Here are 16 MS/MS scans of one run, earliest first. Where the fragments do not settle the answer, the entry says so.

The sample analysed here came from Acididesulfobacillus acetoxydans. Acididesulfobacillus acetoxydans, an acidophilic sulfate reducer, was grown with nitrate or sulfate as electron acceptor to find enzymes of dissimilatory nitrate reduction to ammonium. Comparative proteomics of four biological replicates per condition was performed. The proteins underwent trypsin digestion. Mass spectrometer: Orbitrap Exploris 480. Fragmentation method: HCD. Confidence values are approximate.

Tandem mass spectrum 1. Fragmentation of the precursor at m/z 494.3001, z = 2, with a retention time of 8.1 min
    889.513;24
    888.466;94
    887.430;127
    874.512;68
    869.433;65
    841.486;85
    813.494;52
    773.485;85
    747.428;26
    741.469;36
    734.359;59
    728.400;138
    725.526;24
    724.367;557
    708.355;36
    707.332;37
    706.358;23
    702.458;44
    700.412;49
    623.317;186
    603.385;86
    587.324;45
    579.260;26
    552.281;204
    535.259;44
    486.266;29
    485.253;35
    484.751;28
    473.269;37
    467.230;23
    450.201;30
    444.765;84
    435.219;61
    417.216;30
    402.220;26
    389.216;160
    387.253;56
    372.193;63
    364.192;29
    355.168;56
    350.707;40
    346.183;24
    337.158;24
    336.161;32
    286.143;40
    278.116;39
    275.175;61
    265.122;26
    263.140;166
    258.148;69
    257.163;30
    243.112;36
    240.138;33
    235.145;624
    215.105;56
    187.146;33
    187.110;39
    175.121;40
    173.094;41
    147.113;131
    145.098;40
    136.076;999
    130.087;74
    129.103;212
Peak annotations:
147.113,y1+
603.385,y6+
702.458,y7+
773.485,y8+
387.253,y8++
444.765,y9++
215.105,b2+
286.143,b3+
841.486,b9+
129.103,y1-H2O+
130.087,y1-NH3+
187.110,a2+
258.148,a3+
813.494,a9+
Top hit: VDAVAKVTGK (high, 90%)
Mods: none; Mass error: +9.7 ppm; Intensity explained: 19%
Likely co-fragmented peptide: VYTAYNQK, 2+, precursor 493.75. Ions: b2+ 263.140, y2+ 275.175, b3+ 364.192, y3+ 389.216, y4+ 552.281, y5+ 623.317, y6+ 724.367, y7+ 887.430

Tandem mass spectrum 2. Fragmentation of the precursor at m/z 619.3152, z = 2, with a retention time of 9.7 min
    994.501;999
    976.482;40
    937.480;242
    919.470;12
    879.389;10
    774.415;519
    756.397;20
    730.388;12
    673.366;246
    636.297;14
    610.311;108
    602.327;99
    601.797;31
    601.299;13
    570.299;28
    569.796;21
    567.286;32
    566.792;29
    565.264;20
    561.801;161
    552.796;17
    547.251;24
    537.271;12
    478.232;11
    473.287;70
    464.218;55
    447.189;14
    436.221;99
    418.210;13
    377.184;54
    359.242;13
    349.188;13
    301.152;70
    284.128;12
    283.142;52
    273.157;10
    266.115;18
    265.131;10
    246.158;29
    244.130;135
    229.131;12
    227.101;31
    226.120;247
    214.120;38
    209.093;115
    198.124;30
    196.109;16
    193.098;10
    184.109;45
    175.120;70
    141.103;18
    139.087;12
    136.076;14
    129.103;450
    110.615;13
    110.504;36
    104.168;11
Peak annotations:
175.120,y1+
246.158,y2+
359.242,y3+
473.287,y4+
602.327,y5+
673.366,y6+
774.415,y7+
937.480,y8+
994.501,y9+
561.801,y10++
244.130,b2+
301.152,b3+
464.218,b4+
565.264,b5+
636.297,b6+
879.389,b8+
229.131,y2-NH3+
756.397,y7-H2O+
919.470,y8-H2O+
976.482,y9-H2O+
552.796,y10-H2O++
226.120,b2-H2O+
227.101,b2-NH3+
283.142,b3-H2O+
284.128,b3-NH3+
447.189,b4-NH3+
547.251,b5-H2O+
273.157,a3+
436.221,a4+
537.271,a5+
610.311,prec-H2O++
349.188,internal KGY
136.076,Y immonium
Top hit: DKGYTAENIAR (very high, 99%)
Mods: none; Mass error: +4.8 ppm; Intensity explained: 77%; Source protein: Xanthine and CO dehydrogenases maturation factor, XdhC/CoxF (DEACI_2474, A0A8S0Y391); Protein's organism: Acididesulfobacillus acetoxydans

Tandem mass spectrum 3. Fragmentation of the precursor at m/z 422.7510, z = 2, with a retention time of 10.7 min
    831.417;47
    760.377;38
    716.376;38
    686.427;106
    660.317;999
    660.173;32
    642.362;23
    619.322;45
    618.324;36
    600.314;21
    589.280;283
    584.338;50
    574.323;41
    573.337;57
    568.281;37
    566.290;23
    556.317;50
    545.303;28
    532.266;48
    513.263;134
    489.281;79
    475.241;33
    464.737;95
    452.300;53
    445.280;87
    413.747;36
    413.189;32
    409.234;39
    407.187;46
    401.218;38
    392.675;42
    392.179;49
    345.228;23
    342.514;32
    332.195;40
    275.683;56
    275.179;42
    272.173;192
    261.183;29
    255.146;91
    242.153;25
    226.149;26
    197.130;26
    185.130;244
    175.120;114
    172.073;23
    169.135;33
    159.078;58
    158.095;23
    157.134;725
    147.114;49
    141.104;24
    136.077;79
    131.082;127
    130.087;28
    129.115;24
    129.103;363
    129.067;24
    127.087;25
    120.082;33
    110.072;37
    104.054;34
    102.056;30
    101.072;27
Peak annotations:
147.114,y1+
332.195,y3+
445.280,y4+
573.337,y5+
686.427,y6+
159.078,b2+
129.103,y1-H2O+
130.087,y1-NH3+
556.317,y5-NH3+
131.082,a2+
413.747,prec-H2O++
101.072,Q immonium
Top hit: SALQLGQK (high, 90%)
Mods: none; Mass error: +7.1 ppm; Intensity explained: 19%; Source protein: GDP-6-deoxy-D-mannose reductase (DEACI_0201, A0A8S0Y1K7); Protein's organism: Acididesulfobacillus acetoxydans

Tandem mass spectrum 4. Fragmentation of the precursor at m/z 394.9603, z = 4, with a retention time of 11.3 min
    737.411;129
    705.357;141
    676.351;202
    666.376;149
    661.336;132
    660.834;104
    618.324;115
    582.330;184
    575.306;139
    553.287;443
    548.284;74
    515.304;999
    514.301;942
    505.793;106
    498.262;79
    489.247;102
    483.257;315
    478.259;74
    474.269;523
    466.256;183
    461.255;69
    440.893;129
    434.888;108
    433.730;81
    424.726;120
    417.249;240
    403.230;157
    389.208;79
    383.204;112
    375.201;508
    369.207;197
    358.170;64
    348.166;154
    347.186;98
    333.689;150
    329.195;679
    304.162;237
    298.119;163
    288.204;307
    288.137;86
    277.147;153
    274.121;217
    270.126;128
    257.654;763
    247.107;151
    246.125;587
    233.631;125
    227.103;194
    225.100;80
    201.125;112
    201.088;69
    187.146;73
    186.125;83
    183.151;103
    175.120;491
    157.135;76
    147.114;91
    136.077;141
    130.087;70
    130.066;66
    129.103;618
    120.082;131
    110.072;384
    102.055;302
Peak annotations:
175.120,y1+
329.195,y3+
466.256,y4+
233.631,y4++
553.287,y5+
277.147,y5++
666.376,y6+
333.689,y6++
737.411,y7+
369.207,y7++
433.730,y8++
660.834,y12++
440.893,y12+++
483.257,b5+
582.330,b6+
424.726,y8-H2O++
489.247,y9-H2O++
120.082,b3-H2O++
347.186,b7-H2O++
102.055,E immonium
110.072,H immonium
661.336,y12++ isotope
Top hit: AGKPEVEEALSHPGR (very high, 99%)
Mods: none; Mass error: +7.3 ppm; Intensity explained: 34%

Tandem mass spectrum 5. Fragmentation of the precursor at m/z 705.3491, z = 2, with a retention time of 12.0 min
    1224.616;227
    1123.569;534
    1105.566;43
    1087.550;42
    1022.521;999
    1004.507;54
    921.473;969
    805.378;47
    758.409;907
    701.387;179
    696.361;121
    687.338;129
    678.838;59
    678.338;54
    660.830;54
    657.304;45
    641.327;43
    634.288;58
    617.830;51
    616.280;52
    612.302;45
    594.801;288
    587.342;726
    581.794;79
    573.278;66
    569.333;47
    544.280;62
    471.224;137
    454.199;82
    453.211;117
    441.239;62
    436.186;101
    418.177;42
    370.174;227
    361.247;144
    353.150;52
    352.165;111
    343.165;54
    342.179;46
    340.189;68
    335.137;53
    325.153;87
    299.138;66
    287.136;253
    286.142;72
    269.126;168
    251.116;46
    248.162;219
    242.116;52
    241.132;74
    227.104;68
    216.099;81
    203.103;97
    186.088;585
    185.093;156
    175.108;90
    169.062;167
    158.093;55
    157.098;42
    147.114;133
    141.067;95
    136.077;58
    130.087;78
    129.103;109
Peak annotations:
147.114,y1+
248.162,y2+
361.247,y3+
587.342,y5+
701.387,y6+
758.409,y7+
921.473,y8+
1022.521,y9+
1123.569,y10+
1224.616,y11+
186.088,b2+
287.136,b3+
129.103,y1-H2O+
130.087,y1-NH3+
569.333,y5-H2O+
1004.507,y9-H2O+
1105.566,y10-H2O+
660.830,y12-H2O++
169.062,b2-NH3+
269.126,b3-H2O+
370.174,b4-H2O+
471.224,b5-H2O+
634.288,b6-H2O+
158.093,a2+
175.108,internal TT-CO
185.093,internal TT-H2O
203.103,internal TT
216.099,internal NT
227.104,internal PE
335.137,internal YGN
340.189,internal PEL
436.186,internal TYGN
441.239,internal PELT
136.077,Y immonium
Top hit: ANTTTYGNPELTK (high, 90%)
Mods: none; Mass error: +0.2 ppm; Intensity explained: 78%; Source protein: Hydroxylamine reductase (hcp, A0A8S0W699); Protein's organism: Acididesulfobacillus acetoxydans

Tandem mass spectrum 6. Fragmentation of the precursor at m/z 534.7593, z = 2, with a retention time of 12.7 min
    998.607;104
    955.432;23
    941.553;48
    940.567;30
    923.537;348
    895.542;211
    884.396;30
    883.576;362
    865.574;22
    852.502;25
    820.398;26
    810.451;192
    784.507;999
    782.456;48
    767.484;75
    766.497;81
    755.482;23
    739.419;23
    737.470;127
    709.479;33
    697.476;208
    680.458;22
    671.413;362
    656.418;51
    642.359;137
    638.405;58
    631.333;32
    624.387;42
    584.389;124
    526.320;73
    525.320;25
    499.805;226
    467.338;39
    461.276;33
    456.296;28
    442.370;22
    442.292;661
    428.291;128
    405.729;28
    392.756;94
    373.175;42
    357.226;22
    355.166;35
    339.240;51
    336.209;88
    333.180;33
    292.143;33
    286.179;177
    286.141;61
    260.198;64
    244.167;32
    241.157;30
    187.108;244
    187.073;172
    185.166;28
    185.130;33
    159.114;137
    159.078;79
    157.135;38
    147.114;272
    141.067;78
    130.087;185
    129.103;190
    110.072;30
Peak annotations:
147.114,y1+
884.396,y7+
955.432,y8+
185.130,b2+
129.103,y1-H2O+
130.087,y1-NH3+
157.135,a2+
Top hit: IAADEFM[Oxidation]QK (high, 90%)
Mods: oxidation on M7; Mass error: +7.8 ppm; Intensity explained: 10%; Source protein: Phosphate-binding protein (DEACI_1036, A0A8S0VW57); Protein's organism: Acididesulfobacillus acetoxydans
Likely co-fragmented peptide: ADVSLRPALK, 2+, precursor 535.32. Ions: b2+ 187.073, y2+ 260.198, b3+ 286.141, b4+ 373.175, y5+ 584.389, b6+ 642.359, y6+ 697.476, y7+ 784.507, b8+ 810.451, y8+ 883.576, b9+ 923.537

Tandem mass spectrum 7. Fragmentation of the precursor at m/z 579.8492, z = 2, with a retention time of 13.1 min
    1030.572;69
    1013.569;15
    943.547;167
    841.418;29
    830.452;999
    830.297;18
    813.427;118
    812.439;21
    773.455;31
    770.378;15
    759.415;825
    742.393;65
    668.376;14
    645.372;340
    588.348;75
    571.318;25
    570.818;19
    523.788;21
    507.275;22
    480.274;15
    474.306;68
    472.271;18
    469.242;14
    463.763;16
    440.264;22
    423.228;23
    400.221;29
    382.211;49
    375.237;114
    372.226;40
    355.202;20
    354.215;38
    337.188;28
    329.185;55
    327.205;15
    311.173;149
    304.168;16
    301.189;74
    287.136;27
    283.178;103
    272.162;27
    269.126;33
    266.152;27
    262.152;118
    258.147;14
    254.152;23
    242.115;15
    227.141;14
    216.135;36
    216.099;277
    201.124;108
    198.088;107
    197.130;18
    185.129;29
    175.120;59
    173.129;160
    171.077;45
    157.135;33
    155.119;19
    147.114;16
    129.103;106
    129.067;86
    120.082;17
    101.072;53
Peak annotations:
147.114,y1+
773.455,y7+
943.547,y9+
216.135,b2+
129.103,y1-H2O+
258.147,y2-NH3+
463.763,y9-NH3++
101.072,Q immonium
Top hit: SKGLASNILQK (low, 50%)

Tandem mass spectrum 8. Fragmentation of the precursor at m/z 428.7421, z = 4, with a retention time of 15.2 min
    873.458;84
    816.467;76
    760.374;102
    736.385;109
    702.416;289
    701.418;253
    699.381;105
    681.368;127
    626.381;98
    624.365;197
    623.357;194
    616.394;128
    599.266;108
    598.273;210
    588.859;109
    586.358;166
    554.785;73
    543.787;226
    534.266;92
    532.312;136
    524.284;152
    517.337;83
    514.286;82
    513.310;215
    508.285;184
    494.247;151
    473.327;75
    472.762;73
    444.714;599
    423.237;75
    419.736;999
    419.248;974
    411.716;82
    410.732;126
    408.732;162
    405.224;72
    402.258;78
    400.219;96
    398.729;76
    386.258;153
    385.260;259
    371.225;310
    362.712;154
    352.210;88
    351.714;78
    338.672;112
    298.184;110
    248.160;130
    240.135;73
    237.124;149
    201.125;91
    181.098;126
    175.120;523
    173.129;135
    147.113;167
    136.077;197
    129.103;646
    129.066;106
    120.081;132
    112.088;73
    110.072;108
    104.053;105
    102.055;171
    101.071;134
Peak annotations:
175.120,y1+
338.672,y5++
444.714,y7++
494.247,y8++
543.787,y9++
400.219,b4+
513.310,b5+
626.381,b6+
102.055,E immonium
112.088,R-NH3 immonium
Top hit: KAEAIIVVPDEESRR (very high, 99%)
Mods: none; Mass error: +7.5 ppm; Intensity explained: 20%; Source protein: Valine--tRNA ligase (valS, A0A8S0XA20); Protein's organism: Acididesulfobacillus acetoxydans

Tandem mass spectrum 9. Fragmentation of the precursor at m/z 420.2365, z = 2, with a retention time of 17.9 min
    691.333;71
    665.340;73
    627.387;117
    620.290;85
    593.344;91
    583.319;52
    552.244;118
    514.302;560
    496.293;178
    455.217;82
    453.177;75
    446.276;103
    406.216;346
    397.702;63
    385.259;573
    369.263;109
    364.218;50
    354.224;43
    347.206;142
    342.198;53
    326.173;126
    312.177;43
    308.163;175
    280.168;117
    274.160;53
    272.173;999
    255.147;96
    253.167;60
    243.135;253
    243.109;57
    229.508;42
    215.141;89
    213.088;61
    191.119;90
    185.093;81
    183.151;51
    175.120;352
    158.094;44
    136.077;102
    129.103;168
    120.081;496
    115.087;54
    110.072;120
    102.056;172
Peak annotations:
175.120,y1+
514.302,y4+
326.173,b3+
665.340,b6+
158.094,y1-NH3+
496.293,y4-H2O+
308.163,b3-H2O+
102.056,E immonium
Top hit: VPELPER (low, 50%)

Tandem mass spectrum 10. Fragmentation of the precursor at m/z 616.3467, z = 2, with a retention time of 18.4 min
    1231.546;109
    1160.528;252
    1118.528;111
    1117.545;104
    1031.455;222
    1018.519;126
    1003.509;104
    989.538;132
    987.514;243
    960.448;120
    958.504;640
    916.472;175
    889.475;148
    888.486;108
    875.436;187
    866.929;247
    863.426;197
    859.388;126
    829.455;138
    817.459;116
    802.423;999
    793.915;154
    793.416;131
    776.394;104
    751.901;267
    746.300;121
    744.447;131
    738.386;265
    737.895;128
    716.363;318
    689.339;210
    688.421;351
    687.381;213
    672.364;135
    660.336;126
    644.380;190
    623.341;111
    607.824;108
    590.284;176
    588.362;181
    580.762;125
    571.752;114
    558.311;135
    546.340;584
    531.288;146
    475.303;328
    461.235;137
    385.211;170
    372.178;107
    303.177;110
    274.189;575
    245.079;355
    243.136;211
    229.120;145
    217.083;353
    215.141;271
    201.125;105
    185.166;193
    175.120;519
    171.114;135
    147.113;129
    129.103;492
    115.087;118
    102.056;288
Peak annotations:
175.120,y1+
274.189,y2+
716.363,y6+
863.426,y7+
829.455,b7+
958.504,b8+
185.166,a2+
102.056,E immonium
Top hit: VLRFPSEEVR (very high, 99%)
Mods: none; Mass error: +5.5 ppm; Intensity explained: 21%; Source protein: Biotinyl protein ligase (BPL) and lipoyl protein ligase (LPL), catalytic domain (DEACI_0158, A0A8S0W555); Protein's organism: Acididesulfobacillus acetoxydans
Likely co-fragmented peptide: DETEDRITAEAAAATRK, 3+, precursor 616.64. Ions: y1+ 147.113, b2+ 245.079, y4+ 475.303, y5+ 546.340, b6+ 746.300, y8+ 817.459, b7+ 859.388, y10+ 989.538, b11+ 1231.546

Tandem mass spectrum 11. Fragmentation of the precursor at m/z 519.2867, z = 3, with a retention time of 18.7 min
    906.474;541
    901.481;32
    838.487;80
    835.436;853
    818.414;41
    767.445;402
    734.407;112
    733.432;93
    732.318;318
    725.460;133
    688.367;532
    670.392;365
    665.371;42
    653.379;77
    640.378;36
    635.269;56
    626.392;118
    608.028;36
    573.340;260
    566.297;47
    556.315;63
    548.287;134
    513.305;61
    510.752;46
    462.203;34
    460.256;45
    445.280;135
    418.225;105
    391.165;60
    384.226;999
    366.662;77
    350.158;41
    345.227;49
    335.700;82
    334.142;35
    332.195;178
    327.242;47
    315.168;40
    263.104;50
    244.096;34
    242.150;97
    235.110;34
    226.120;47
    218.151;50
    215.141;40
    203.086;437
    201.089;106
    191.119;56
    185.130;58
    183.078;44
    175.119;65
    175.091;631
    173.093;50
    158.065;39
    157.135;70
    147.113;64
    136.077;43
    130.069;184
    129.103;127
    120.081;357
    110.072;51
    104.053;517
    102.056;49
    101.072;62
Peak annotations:
175.119,y1+
635.269,y5+
732.318,y6+
366.662,y6++
513.305,b5+
626.392,b6+
725.460,b7+
102.056,E immonium
Top hit: KAEAIIVVPDEESR (high, 90%)
Mods: none; Mass error: +8.3 ppm; Intensity explained: 9%; Source protein: Valine--tRNA ligase (valS, A0A8S0XA20); Protein's organism: Acididesulfobacillus acetoxydans
Likely co-fragmented peptide: MAFDQINAK, 2+, precursor 519.26. Ions: y1+ 147.113, b2+ 203.086, y2+ 218.151, y3+ 332.195, b3+ 350.158, y4+ 445.280, y5+ 573.340, y6+ 688.367, y7+ 835.436, y8+ 906.474

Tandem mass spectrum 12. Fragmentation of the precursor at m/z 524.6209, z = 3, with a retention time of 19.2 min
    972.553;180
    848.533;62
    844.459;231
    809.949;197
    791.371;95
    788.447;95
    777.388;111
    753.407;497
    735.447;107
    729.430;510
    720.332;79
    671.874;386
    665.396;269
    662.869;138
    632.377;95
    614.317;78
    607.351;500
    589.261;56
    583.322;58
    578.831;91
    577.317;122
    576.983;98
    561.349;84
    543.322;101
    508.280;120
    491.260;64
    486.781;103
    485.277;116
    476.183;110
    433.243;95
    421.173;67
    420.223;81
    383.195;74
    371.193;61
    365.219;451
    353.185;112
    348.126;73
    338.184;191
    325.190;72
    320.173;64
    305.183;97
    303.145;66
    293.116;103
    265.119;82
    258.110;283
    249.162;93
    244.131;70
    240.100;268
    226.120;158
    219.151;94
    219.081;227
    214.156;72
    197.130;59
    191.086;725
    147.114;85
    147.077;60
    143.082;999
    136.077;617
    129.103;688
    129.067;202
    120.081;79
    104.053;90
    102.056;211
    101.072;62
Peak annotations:
420.223,y4+
491.260,y5+
720.332,y7+
791.371,y8+
Top hit: IKLPDTIADNASSAR (high, 90%)
Mods: none; Mass error: +6.0 ppm; Intensity explained: 3%; Source protein: 2-hydroxyhexa-2,4-dienoate hydratase (DEACI_1573, A0A8S0X4M9); Protein's organism: Acididesulfobacillus acetoxydans
Likely co-fragmented peptide: SMEQIYEGAIKDPAKQGTK, 4+, precursor 524.27. Ions: y1+ 147.114, b2+ 219.081, y3+ 305.183, y4+ 433.243, b4+ 476.183, b5+ 589.261, y6+ 632.377, y7+ 729.430, y9+ 972.553

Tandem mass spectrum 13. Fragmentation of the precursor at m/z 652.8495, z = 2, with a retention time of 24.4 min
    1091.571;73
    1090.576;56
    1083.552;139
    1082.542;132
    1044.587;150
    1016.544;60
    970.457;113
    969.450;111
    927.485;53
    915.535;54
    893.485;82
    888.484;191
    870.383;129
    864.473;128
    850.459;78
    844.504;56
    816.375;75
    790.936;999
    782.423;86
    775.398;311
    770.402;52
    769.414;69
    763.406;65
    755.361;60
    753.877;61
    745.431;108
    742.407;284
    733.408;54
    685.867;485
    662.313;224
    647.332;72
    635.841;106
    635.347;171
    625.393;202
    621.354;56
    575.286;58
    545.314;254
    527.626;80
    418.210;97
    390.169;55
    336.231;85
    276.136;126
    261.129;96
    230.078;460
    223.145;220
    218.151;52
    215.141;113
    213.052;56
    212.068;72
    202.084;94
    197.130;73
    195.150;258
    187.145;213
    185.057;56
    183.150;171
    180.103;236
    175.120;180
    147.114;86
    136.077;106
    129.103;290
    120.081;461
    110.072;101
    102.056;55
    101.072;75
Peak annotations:
147.114,y1+
218.151,y2+
545.314,y5+
745.431,y7+
844.504,y8+
915.535,y9+
1044.587,y10+
261.129,b2+
390.169,b3+
129.103,y1-H2O+
197.130,b2-CH4SO+
102.056,E immonium
Top hit: IM[Oxidation]EAVSIPVMAK (high, 90%)
Mods: oxidation on M2; Mass error: -2.7 ppm; Intensity explained: 14%; Source protein: Pyridoxal 5'-phosphate synthase subunit PdxS (pdxS, A0A8S0XAI0); Protein's organism: Acididesulfobacillus acetoxydans

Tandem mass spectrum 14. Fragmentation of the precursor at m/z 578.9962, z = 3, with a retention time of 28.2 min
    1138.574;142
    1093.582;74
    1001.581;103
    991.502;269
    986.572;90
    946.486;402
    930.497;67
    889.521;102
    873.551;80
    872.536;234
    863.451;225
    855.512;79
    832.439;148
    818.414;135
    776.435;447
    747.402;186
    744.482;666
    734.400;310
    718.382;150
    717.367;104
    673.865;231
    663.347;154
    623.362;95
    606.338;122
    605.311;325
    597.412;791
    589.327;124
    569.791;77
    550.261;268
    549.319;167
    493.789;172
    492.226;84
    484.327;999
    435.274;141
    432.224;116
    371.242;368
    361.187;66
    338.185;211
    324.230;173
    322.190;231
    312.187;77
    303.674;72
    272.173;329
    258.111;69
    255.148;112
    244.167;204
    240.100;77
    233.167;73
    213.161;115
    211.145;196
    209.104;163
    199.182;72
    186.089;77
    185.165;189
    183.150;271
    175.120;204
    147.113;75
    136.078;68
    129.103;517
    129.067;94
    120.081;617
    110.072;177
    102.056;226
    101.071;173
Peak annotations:
175.120,y1+
272.173,y2+
371.242,y3+
484.327,y4+
597.412,y5+
744.482,y6+
872.536,y7+
1001.581,y8+
209.104,b2+
322.190,b3+
435.274,b4+
549.319,b5+
606.338,b6+
303.674,b6++
734.400,b7+
863.451,b8+
432.224,b8++
991.502,b9+
1138.574,b10+
569.791,b10++
255.148,y2-NH3+
855.512,y7-NH3+
717.367,b7-NH3+
673.865,b12-H2O++
186.089,internal GQ
240.100,internal QE-H2O
258.111,internal QE
101.071,Q immonium
102.056,E immonium
110.072,H immonium
120.081,F immonium
Top hit: AHLLNGQEQFLLVPR (very high, 99%)
Mods: none; Mass error: +5.2 ppm; Intensity explained: 58%; Source protein: Ferredoxin (DEACI_1551, A0A8S0W3F2); Protein's organism: Acididesulfobacillus acetoxydans
Likely co-fragmented peptide: LVNNILDMAR, 2+, precursor 579.82. Ions: b2+ 213.161, y4+ 492.226, y5+ 605.311, y7+ 832.439, y8+ 946.486

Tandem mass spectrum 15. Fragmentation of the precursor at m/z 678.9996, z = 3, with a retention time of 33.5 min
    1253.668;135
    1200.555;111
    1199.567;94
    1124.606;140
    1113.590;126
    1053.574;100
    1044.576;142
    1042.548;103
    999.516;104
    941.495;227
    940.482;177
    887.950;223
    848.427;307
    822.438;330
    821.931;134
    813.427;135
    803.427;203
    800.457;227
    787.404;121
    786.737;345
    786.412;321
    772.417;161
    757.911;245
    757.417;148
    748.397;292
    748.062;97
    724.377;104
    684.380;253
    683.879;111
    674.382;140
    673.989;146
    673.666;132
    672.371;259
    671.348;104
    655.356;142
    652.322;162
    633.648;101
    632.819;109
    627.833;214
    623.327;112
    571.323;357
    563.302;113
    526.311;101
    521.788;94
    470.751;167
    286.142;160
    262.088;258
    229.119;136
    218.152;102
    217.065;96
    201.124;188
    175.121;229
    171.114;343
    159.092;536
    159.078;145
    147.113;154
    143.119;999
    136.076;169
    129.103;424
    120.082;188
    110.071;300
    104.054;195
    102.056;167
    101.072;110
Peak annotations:
175.121,y1+
674.382,y5+
803.427,y6+
940.482,y7+
470.751,y7++
1053.574,y8+
1124.606,y9+
1253.668,y10+
683.879,y11++
757.417,y12++
821.931,y13++
262.088,b2+
786.412,y6-NH3+
748.397,y12-H2O++
813.427,y13-NH3++
102.056,E immonium
104.054,M immonium
110.071,H immonium
120.082,F immonium
Top hit: M[Oxidation]NMEFIEAIHELEKER (high, 95%)
Mods: oxidation on M1; Mass error: +10.8 ppm; Intensity explained: 28%; Source protein: Transcription termination/antitermination protein NusA (nusA, A0A8S0X0F1); Protein's organism: Acididesulfobacillus acetoxydans

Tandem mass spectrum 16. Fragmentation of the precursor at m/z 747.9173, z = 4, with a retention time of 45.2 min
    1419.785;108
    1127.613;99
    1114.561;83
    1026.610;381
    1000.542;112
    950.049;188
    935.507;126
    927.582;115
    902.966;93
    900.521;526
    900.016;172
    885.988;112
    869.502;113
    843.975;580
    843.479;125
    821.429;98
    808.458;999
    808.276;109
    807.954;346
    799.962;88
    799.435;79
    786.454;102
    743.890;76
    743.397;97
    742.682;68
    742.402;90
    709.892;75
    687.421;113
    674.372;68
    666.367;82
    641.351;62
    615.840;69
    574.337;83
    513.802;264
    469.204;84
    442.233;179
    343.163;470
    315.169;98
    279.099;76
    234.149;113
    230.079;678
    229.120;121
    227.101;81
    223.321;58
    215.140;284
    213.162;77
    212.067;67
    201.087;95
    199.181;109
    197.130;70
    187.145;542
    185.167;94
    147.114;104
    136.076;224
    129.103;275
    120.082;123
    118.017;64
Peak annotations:
147.114,y1+
574.337,y5+
687.421,y6+
1026.610,y9+
513.802,y9++
615.840,y11++
666.367,y12++
215.140,b2+
742.402,b7+
129.103,y1-H2O+
197.130,b2-H2O+
821.429,b8-H2O+
187.145,a2+
743.397,prec-H2O++++
120.082,F immonium
136.076,Y immonium
Top hit: TLVEAEVPVKYISEVTGFPEILDGRVK (high, 90%)
Mods: none; Mass error: +6.1 ppm; Intensity explained: 29%; Source protein: Bifunctional purine biosynthesis protein PurH (purH, A0A8S0VWK8); Protein's organism: Acididesulfobacillus acetoxydans